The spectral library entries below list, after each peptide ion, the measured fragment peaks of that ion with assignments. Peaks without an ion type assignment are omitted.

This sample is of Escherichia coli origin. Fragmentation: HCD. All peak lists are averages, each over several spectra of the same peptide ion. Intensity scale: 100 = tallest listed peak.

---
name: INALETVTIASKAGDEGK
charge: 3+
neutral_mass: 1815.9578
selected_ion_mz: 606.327
mzs: [129.102,130.086,147.113,158.092,186.087,186.123,187.144,200.139,204.134,211.107,213.087,215.139,228.134,231.097,243.133,282.145,299.171,314.171,315.166,333.177,428.214,505.224,538.783,576.261,638.841,694.355,703.362,759.904,791.390,795.423,844.422,852.445,862.426,975.510,1058.548,1076.558,1175.626,1276.674,1405.717]
intensities: [41,12,20,18,27,8,11,18,34,30,16,14,100,11,16,15,75,9,16,21,10,17,21,35,30,20,47,28,58,33,16,23,96,41,10,93,24,26,17]
annotation: ["y1-H2O+","y1-NH3+","y1+","internal-NA-CO","internal-NA","y2-H2O+","internal-TI-CO","a2+","y2+","b2-NH3+","internal-ET-H2O","internal-TI","b2+","internal-ET","internal-LE","b3-NH3+","b3+","internal-ALE","y3-H2O+","y3+","internal-NALE","y5+","y11++","y6+","y13++","y14-H2O++","y14++","y15++","y8+","y16++","y9-H2O+","y17++","y9+","y10+","y11-H2O+","y11+","y12+","y13+","y14+"]
Reliability: confident, 99%